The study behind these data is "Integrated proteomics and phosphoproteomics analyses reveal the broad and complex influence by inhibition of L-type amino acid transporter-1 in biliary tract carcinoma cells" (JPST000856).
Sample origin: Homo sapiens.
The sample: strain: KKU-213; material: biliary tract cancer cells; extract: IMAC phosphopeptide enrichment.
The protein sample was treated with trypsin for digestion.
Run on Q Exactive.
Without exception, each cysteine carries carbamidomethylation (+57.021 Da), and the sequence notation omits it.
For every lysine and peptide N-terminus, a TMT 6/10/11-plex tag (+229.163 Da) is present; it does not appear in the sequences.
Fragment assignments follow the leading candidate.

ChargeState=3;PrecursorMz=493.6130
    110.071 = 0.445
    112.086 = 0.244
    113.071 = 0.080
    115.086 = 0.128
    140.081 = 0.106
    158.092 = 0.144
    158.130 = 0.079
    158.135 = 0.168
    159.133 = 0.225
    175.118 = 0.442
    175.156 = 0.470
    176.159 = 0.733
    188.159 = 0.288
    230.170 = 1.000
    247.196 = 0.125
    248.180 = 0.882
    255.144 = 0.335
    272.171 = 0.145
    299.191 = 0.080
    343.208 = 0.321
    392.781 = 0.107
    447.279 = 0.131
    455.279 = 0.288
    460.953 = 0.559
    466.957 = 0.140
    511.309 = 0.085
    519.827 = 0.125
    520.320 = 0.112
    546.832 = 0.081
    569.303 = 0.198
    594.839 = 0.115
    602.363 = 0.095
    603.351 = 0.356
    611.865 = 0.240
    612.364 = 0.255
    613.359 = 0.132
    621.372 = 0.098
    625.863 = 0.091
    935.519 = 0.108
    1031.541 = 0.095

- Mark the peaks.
  112.086: R-NH3 immonium; 158.092: y1-NH3; 175.118: y1; 230.170: tag ion; 255.144: y2-NH3; 272.171: y2; 343.208: y3; 455.279: y6-NH3++; 460.953: parent-H3PO4+++; 519.827: b5-H3PO4++; 569.303: y5

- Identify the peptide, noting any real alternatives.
  S[Phospho]RKPEAPR
Chance of being right: 0.99

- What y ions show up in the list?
  y1, y2, y3 and y5.

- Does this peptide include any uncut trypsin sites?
  After R2; 1 in total.